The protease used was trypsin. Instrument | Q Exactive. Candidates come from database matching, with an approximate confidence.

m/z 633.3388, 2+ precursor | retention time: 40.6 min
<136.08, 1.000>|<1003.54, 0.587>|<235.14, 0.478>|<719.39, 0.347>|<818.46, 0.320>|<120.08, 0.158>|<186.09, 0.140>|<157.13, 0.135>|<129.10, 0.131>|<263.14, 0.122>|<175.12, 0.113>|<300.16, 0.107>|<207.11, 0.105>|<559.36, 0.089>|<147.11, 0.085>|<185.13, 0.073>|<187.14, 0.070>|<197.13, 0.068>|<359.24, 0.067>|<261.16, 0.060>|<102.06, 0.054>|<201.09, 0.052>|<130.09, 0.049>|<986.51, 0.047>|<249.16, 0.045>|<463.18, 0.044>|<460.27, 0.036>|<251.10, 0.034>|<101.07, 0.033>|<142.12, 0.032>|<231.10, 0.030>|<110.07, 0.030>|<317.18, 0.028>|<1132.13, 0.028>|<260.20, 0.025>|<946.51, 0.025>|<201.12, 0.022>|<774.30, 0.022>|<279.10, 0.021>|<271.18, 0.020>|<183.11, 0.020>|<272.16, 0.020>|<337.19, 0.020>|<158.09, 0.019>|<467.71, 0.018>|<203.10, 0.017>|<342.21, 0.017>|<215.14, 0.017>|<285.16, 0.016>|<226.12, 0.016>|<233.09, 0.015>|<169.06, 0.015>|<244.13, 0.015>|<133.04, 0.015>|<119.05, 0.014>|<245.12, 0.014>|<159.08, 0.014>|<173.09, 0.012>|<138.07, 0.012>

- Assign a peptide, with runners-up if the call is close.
  YVGQVC(cam)SIALR
How sure: 99%

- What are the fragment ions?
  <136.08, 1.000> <immonium Y>|<1003.54, 0.587> <y9+>|<235.14, 0.478> <a2+>|<719.39, 0.347> <y6+>|<818.46, 0.320> <y7+>|<120.08, 0.158> <n/a>|<186.09, 0.140> <int(GQ)>|<157.13, 0.135> <int(IA-CO)>|<129.10, 0.131> <n/a>|<263.14, 0.122> <b2+>|<175.12, 0.113> <y1+>|<300.16, 0.107> <n/a>|<207.11, 0.105> <n/a>|<559.36, 0.089> <y5+>|<147.11, 0.085> <n/a>|<185.13, 0.073> <int(IA)>|<187.14, 0.070> <n/a>|<197.13, 0.068> <n/a>|<359.24, 0.067> <y3+>|<261.16, 0.060> <n/a>|<102.06, 0.054> <n/a>|<201.09, 0.052> <n/a>|<130.09, 0.049> <n/a>|<986.51, 0.047> <y9-NH3+>|<249.16, 0.045> <n/a>|<463.18, 0.044> <n/a>|<460.27, 0.036> <n/a>|<251.10, 0.034> <n/a>|<101.07, 0.033> <immonium Q>|<142.12, 0.032> <n/a>|<231.10, 0.030> <n/a>|<110.07, 0.030> <n/a>|<317.18, 0.028> <n/a>|<1132.13, 0.028> <n/a>|<260.20, 0.025> <n/a>|<946.51, 0.025> <n/a>|<201.12, 0.022> <int(SI)>|<774.30, 0.022> <n/a>|<279.10, 0.021> <n/a>|<271.18, 0.020> <y2-NH3+>|<183.11, 0.020> <int(SI-H2O)>|<272.16, 0.020> <int(SIA)>|<337.19, 0.020> <n/a>|<158.09, 0.019> <y1-NH3+>|<467.71, 0.018> <n/a>|<203.10, 0.017> <n/a>|<342.21, 0.017> <y3-NH3+>|<215.14, 0.017> <n/a>|<285.16, 0.016> <int(VGQ)>|<226.12, 0.016> <n/a>|<233.09, 0.015> <n/a>|<169.06, 0.015> <n/a>|<244.13, 0.015> <n/a>|<133.04, 0.015> <immonium C(cam)>|<119.05, 0.014> <n/a>|<245.12, 0.014> <n/a>|<159.08, 0.014> <n/a>|<173.09, 0.012> <n/a>|<138.07, 0.012> <n/a>

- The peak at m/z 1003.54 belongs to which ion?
  Peak at m/z 1003.54, assigned y9+: the last 9 residues (GQVCSIALR), charge 1+.

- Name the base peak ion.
  At m/z 136.08 the ion is immonium Y, which denotes the immonium ion of tyrosine.

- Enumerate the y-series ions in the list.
  y1, y3, y5, y6, y7 and y9.

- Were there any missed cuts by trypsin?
  It has none.